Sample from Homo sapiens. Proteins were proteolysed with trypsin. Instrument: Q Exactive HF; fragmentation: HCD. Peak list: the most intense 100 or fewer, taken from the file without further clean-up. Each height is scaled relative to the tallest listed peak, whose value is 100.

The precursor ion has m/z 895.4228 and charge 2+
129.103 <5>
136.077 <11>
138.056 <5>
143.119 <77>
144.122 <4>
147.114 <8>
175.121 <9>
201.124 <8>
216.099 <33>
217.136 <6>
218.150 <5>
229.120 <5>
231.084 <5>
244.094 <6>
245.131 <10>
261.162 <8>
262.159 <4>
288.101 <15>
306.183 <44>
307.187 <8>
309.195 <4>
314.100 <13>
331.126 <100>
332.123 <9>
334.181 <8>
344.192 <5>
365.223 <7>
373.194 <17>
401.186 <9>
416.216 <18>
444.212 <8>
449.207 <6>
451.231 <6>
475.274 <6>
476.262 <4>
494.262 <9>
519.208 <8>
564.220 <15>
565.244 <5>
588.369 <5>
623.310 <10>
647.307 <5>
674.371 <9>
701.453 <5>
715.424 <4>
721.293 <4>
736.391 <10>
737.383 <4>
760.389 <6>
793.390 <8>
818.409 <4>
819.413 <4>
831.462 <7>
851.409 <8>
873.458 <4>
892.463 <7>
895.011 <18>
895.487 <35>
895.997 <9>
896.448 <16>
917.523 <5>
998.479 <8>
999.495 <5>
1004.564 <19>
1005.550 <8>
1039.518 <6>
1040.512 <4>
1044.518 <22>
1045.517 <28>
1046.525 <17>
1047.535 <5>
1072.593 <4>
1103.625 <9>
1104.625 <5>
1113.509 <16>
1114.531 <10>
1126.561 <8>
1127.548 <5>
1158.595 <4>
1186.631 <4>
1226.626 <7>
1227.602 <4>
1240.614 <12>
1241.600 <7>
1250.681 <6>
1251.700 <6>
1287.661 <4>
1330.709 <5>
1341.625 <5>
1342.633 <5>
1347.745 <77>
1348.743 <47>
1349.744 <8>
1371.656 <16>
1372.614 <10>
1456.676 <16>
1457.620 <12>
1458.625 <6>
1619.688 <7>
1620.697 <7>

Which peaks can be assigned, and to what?
y1-H2O = 129.103 | imm(Y) = 136.077 | a1 = 143.119 | a1 isotope = 144.122 | y1 = 147.114 | y2-NH3 = 201.124 | y2 = 218.150 | a2 = 306.183 | a2 isotope = 307.187 | b2 = 334.181 | y3 = 365.223 | b3 = 449.207 | y4 = 494.262 | b4 = 564.220 | y5 = 623.310 | y6 = 736.391 | y7 = 851.409 | y8 = 998.479 | y9 = 1113.509 | y11 = 1341.625 | y11 isotope = 1342.633 | y12 = 1456.676 | y13 = 1619.688 | y13 isotope = 1620.697

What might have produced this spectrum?
(cam)-LYDDIDFDIEEFAK, 85%

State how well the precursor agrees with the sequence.
Using the theoretical m/z of 895.4120, one obtains an error of +12.1 ppm.

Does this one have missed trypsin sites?
No missed cleavages.

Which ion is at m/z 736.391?
The signal at m/z 736.391 corresponds to y6, namely the last 6 residues (IEEFAK), charge 1+.